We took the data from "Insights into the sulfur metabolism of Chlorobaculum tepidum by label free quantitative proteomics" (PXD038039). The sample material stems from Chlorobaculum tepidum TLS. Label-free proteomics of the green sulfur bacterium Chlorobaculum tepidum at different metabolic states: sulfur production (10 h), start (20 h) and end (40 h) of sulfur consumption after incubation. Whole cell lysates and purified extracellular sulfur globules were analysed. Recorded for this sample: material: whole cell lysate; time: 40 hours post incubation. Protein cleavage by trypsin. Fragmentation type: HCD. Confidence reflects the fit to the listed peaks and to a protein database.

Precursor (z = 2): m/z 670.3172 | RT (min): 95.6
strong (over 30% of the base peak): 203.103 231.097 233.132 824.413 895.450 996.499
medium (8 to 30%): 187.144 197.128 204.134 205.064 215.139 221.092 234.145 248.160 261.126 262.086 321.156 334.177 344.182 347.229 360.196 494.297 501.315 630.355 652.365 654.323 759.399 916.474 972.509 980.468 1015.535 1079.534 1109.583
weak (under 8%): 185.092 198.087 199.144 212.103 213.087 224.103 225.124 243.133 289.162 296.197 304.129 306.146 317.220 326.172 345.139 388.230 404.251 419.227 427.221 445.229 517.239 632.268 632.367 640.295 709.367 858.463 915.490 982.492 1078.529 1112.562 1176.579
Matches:
  YGM[+15.9949]GGVEELVNR	90%
Molecular formula: C56H90N16O20S | Calculated mass: 1338.6238 Da | Precursor neutral mass: 1338.620 Da | Order not fixed by the main ion series: Y1-G2, N11-R12
Ion assignments: 289.162 -> y2 +NR, 388.230 -> y3 +V, 501.315 -> y4 +L, 630.355 -> y5 +E, 759.399 -> y6 +E, 858.463 -> y7 +V, 915.490 -> y8 +G, 972.509 -> y9 +G, 221.092 -> b2 +YG, 1112.562 -> y11-64, 304.129 -> b3-64, 517.239 -> b6-64
Likely also present: TELTAGDSAFLSK (2+, m/z 670.34): 231.097 -> b2, 234.145 -> y2, 344.182 -> b3, 347.229 -> y3, 445.229 -> b4, 494.297 -> y4, 652.365 -> y6, 824.413 -> y8, 895.450 -> y9, 996.499 -> y10, 1109.583 -> y11